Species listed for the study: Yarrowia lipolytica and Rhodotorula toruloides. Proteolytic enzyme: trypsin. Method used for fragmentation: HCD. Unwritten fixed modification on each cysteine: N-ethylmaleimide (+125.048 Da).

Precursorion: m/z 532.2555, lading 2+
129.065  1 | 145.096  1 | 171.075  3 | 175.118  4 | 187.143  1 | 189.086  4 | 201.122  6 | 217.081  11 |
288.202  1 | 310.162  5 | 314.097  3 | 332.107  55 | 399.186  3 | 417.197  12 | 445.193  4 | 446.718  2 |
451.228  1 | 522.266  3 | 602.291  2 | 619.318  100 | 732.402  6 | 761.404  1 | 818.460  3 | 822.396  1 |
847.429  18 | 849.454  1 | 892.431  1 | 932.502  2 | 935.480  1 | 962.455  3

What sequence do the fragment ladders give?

Since the precursor at m/z 532.2555 has charge 2+, its neutral mass is 1062.496 Da.

Beginning at water plus a proton (19.018), read the y ions from the C-terminus:
y1 175.118: +156.100 = R
y3 451.228: +276.110 = maybe E + F; order not shown
y4 522.266: +71.038 = A
y5 619.318: +97.052 = P
y6 732.402: +113.084 = L/I
y7 847.429: +115.027 = D
y8 962.455: +115.026 = D
How far from the last y ion to MH+? 101.05 = T

b ions in order from the N-terminus, measured from a proton (1.007):
b2 217.081: +216.074 = maybe D + T, or E + S; order not shown
b3 332.107: +115.026 = D
b4 445.193: +113.086 = L/I

Putting the steps together: TDDLPA[gap 276.110]R. This is not a full sequence. Mass does not tell L from I, so L stands for either.

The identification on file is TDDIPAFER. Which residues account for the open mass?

Gap 276.110 -> FE (276.111)
Calculated mass 1062.498 Da; observed 1062.496 Da.

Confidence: 99%
Annotated peaks:
y(5) 619.318
b(3) 332.107
y(7) 847.429
a(4) 417.197
b(2) 217.081
y(6) 732.402
y(5)^2 310.162
a(2) 189.086
b(4) 445.193
y(1) 175.118
y(8) 962.455
y(4) 522.266
b(3)-18 314.097
y(5)-17 602.291
y(3) 451.228